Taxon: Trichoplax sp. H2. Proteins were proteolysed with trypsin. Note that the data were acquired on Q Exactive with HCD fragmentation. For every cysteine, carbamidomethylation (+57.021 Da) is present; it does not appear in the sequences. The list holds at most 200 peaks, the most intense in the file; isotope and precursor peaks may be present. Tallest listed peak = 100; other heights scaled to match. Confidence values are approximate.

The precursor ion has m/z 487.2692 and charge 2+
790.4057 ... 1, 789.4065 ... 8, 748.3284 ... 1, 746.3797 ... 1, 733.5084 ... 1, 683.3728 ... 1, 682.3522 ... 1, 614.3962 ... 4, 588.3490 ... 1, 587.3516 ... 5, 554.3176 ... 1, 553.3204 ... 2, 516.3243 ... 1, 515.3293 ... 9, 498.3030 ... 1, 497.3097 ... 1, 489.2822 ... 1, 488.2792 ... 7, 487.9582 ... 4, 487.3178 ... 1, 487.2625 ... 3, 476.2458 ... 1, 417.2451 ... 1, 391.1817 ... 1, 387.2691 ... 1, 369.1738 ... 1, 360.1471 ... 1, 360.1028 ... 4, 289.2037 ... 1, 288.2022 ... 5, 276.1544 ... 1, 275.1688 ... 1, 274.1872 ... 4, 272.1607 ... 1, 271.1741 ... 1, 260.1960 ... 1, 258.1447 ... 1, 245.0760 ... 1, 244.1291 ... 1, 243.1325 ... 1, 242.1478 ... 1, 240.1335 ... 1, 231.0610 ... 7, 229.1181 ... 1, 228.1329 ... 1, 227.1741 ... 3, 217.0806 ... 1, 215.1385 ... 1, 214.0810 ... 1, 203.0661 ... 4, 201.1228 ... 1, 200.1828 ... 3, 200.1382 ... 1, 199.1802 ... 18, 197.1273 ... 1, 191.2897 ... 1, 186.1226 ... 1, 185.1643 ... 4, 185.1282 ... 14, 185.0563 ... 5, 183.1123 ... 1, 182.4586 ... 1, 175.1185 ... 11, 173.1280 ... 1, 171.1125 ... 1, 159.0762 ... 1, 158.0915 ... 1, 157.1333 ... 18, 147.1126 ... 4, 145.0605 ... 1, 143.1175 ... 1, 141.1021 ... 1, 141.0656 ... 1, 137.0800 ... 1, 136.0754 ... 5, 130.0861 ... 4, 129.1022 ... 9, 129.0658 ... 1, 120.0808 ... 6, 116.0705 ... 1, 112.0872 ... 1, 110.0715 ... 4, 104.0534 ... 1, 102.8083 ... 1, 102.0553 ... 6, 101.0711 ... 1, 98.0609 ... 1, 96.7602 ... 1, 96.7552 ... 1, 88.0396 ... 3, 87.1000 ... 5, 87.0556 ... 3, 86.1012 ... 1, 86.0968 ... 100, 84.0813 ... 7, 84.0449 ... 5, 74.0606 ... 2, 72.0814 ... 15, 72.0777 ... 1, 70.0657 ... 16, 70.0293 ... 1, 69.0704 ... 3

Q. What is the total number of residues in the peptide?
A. Its length is 9 residues.

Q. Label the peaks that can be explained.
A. 175.12 y1 +R, 288.20 y2 +L, 417.25 y3 +E, 587.35 y5 +VA, 789.41 y7 +SD, 185.13 b2 +LA, 272.16 b3 +S, 158.09 y1-NH3, 271.17 y2-NH3, 369.17 b4-H2O, 157.13 a2, 141.07 AS-H2O internal, 143.12 VA-CO internal, 159.08 AS internal, 171.11 VA internal, 185.06 SD-H2O internal, 203.07 SD internal, 215.14 EL-CO internal, 243.13 EL internal, 72.08 imm V, 84.04 imm E-H2O, 86.10 imm L/I, 88.04 imm D, 102.06 imm E, 112.09 imm R-NH3, 87.10 imm L/I+i, 289.20 y2+i, 790.41 y7+i

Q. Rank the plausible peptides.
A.
1. LASDVAELR, confident, 98%
Further peaks fit a co-eluting peptide: DDEVQIVR, 2+, precursor 487.25. Ions: 231.06 b2, 274.19 y2, 360.10 b3, 387.27 y3, 515.33 y4, 614.40 y5